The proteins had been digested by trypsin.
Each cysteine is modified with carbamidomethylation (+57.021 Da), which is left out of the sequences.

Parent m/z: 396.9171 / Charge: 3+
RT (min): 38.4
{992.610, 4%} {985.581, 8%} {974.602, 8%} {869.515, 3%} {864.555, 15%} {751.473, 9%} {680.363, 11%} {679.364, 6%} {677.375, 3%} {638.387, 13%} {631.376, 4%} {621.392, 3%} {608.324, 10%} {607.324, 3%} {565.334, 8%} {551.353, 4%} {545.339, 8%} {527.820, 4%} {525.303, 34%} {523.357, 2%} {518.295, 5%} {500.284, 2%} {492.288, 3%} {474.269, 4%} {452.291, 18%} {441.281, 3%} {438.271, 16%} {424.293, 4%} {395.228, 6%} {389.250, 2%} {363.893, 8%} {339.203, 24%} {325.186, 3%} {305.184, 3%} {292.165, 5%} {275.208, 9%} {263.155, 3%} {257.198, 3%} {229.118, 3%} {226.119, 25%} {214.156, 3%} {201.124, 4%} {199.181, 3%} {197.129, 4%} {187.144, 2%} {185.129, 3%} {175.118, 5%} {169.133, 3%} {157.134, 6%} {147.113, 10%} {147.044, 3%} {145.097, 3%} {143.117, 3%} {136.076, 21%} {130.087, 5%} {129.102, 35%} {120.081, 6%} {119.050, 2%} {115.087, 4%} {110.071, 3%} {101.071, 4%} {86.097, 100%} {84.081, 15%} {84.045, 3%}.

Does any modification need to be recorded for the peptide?
None.

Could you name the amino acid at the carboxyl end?
Lysine, written K.

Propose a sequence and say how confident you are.
1) VPQLLISYKK, 99%

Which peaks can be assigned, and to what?
84.045 = Q-NH3 immonium, 84.081 = K-NH3 immonium, 86.097 = L/I immonium, 101.071 = Q immonium, 129.102 = y1-H2O, 130.087 = y1-NH3, 136.076 = Y immonium, 147.113 = y1, 169.133 = a2, 197.129 = b2, 201.124 = int(IS), 226.119 = int(PQ), 257.198 = y2-H2O, 263.155 = y4 2+, 275.208 = y2, 292.165 = int(YK), 325.186 = b3, 339.203 = int(PQL), 363.893 = y9 3+, 438.271 = b4, 523.357 = a5, 525.303 = y4, 545.339 = y9 2+, 551.353 = b5, 638.387 = y5, 751.473 = b7, 864.555 = y7, 974.602 = y8-H2O, 992.610 = y8